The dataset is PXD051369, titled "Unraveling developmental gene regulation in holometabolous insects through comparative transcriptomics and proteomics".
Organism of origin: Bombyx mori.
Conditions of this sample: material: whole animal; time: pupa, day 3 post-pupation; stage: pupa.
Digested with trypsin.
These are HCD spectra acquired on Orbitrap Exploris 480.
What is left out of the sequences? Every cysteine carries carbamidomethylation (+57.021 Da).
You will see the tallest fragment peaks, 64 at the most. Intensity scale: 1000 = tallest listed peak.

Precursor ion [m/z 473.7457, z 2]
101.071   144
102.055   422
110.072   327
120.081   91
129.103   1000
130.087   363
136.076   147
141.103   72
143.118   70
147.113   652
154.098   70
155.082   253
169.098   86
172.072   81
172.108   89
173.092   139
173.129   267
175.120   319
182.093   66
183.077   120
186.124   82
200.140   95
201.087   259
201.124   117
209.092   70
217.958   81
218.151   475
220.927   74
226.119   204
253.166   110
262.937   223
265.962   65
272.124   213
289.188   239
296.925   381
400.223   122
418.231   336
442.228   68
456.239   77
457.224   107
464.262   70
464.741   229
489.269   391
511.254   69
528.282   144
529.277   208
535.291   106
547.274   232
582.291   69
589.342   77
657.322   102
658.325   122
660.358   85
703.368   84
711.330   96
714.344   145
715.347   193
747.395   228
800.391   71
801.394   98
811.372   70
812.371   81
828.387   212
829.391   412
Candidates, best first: {"QASLEAEAK": 0.99}
Mods: none; Elemental formula: C39H67N11O16; Theoretical neutral mass: 945.4767 Da; Explained intensity: 45%; Bond coverage: 6 of 8; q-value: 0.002; Measured neutral mass: 945.477 Da; Specificity: one end was not made by the enzyme; Residues the ladder does not order: Q1-A2, A6-E7
Fragment annotation:
101.071   144 (a1)
102.055   422 (imm. E)
110.072   327 (unassigned)
120.081   91 (unassigned)
129.103   1000 (y1-H2O)
130.087   363 (y1-NH3)
136.076   147 (unassigned)
141.103   72 (unassigned)
143.118   70 (unassigned)
147.113   652 (y1)
154.098   70 (unassigned)
155.082   253 (unassigned)
169.098   86 (unassigned)
172.072   81 (unassigned)
172.108   89 (a2)
173.092   139 (unassigned)
173.129   267 (unassigned)
175.120   319 (unassigned)
182.093   66 (b2-H2O)
183.077   120 (b2-NH3)
186.124   82 (unassigned)
200.140   95 (y2-H2O)
201.087   259 (unassigned)
201.124   117 (y2-NH3)
209.092   70 (unassigned)
217.958   81 (unassigned)
218.151   475 (y2)
220.927   74 (unassigned)
226.119   204 (unassigned)
253.166   110 (unassigned)
262.937   223 (unassigned)
265.962   65 (unassigned)
272.124   213 (AEA internal)
289.188   239 (unassigned)
296.925   381 (unassigned)
400.223   122 (b4)
418.231   336 (y4)
442.228   68 (unassigned)
456.239   77 (unassigned)
457.224   107 (unassigned)
464.262   70 (unassigned)
464.741   229 (parent-H2O^2)
489.269   391 (unassigned)
511.254   69 (b5-H2O)
528.282   144 (unassigned)
529.277   208 (unassigned)
535.291   106 (unassigned)
547.274   232 (y5)
582.291   69 (b6-H2O)
589.342   77 (unassigned)
657.322   102 (unassigned)
658.325   122 (unassigned)
660.358   85 (y6)
703.368   84 (unassigned)
711.330   96 (b7-H2O)
714.344   145 (unassigned)
715.347   193 (unassigned)
747.395   228 (y7)
800.391   71 (unassigned)
801.394   98 (y8-NH3)
811.372   70 (unassigned)
812.371   81 (unassigned)
828.387   212 (unassigned)
829.391   412 (unassigned)